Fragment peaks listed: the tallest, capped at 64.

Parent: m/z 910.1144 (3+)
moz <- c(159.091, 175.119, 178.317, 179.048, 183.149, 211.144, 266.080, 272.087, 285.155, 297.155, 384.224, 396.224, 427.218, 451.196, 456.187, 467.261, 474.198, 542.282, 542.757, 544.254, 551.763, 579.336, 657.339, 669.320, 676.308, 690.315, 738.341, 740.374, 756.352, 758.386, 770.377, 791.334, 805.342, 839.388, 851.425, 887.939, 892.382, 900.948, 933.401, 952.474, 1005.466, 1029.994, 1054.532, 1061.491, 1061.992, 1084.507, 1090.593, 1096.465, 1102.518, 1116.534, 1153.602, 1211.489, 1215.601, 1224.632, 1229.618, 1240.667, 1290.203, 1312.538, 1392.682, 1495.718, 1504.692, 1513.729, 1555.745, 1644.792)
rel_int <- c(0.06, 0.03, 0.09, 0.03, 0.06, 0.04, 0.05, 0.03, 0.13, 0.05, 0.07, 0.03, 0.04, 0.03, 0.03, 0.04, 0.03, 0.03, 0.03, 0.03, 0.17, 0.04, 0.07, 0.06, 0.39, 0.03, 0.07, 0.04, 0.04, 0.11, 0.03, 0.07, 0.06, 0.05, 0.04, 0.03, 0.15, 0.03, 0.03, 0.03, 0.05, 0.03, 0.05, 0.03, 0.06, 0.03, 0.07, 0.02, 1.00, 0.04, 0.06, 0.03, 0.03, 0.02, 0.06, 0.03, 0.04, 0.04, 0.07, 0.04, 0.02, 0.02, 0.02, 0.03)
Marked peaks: internal IP-CO = 183.149 | internal IP = 211.144 | b3 = 285.155 | internal PAQ = 297.155 | b4 = 384.224 | internal PAQV = 396.224 | internal PLTD = 427.218 | y4 = 451.196 | internal PAQVA = 467.261 | y10-H2O++ = 542.757 | b5 = 544.254 | y10++ = 551.763 | b6 = 657.339 | y6 = 676.308 | b7-H2O = 740.374 | b7 = 758.386 | y7 = 791.334 | y8 = 892.382 | y9 = 1005.466 | b10 = 1054.532 | y10-H2O = 1084.507 | y10 = 1102.518 | b11 = 1153.602 | y11 = 1215.601 | b12 = 1224.632 | b15-H2O = 1495.718 | y14 = 1504.692 | b15 = 1513.729
Sequence: GVQVC[Carbamidomethyl]LTPAQVASDSIPLTDPQSGC[Carbamidomethyl]K - confident
Mods: carbamidomethylation on C5 and carbamidomethylation on C25; Molecular formula: C114H190N32O41S2; Calculated mass: 2727.3208 Da; Explained intensity: 66%; Cleavages seen: 15 of 25; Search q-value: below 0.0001; Precursor neutral mass: 2727.321 Da; Stretches of unproven order: G1-Q3, P8-Q10, S13-S15, P21-Q22, S23-K26
Further peaks fit a co-eluting peptide: TFVHPLEYELYYSC[Carbamidomethyl] [z=2] - y1 = 179.048 | y2 = 266.080 | b9 = 1116.534 | b10 = 1229.618 | b11 = 1392.682 | b12 = 1555.745

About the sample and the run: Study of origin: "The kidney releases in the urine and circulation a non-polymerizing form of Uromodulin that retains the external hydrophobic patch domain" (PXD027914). Recorded for this sample: organism: Homo sapiens; method: Orbitrap Fusion Lumos, trypsin digest, EThcD. Proteins were digested with trypsin. Precursor fragmentation: HCD.